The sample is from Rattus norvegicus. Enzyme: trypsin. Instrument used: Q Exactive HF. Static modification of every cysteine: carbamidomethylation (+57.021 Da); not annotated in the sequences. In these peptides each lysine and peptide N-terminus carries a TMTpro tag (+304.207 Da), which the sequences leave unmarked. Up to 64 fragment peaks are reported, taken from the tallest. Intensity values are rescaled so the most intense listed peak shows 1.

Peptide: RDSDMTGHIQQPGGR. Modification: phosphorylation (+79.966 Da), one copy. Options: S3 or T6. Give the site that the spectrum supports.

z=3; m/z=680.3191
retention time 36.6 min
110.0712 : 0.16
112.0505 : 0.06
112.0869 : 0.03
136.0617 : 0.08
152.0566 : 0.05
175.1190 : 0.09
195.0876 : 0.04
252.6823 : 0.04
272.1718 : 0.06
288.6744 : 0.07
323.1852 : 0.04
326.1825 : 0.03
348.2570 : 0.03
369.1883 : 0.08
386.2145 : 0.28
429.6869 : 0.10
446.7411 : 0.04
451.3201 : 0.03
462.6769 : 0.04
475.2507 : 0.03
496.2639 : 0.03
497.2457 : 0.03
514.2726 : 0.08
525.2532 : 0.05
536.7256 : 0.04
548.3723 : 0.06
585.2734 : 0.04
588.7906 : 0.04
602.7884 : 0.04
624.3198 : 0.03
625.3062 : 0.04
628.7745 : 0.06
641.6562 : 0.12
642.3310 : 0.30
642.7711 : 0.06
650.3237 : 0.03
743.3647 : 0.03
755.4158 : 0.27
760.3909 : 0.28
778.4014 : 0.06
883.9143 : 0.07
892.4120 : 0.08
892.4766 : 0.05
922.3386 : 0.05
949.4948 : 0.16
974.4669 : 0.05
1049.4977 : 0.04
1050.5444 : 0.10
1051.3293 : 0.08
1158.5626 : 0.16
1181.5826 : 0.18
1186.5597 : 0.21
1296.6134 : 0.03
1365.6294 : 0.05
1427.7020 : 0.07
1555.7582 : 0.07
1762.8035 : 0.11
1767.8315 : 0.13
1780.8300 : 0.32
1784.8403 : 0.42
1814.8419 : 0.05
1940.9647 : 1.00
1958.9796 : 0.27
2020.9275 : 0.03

When tested against b4²⁺ at 429.6869, y10 at 1050.5444 and y11 at 1181.5826, the placement at S3 holds and the placement at T6 does not. Position of the modification: S3. Written out: RDS(ph)DMTGHIQQPGGR.

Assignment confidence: 99%
Interpreted peaks: 642.3310: y6; 386.2145: y4; 760.3909: b4-H3PO4; 755.4158: y7; 1186.5597: b8-H3PO4; 1181.5826: y11; 949.4948: y9; 110.0712: imm H; 1050.5444: y10; 429.6869: b4²⁺; 175.1190: y1; 514.2726: y5; 369.1883: y4-NH3; 1555.7582: b11-H3PO4; 288.6744: b2²⁺; 1427.7020: b10-H3PO4; 642.7711: b8²⁺; 525.2532: b7-H3PO4²⁺; 1365.6294: y13-H3PO4; 892.4766: y8; 323.1852: b3-H3PO4²⁺; 536.7256: b6-H2O²⁺; 446.7411: y8²⁺; 1049.4977: b7-H3PO4; 625.3062: y6-NH3; 195.0876: internal GH; 1296.6134: y12; 475.2507: y9²⁺; 650.3237: b9-H3PO4²⁺; 112.0869: imm R-NH3; 497.2457: y5-NH3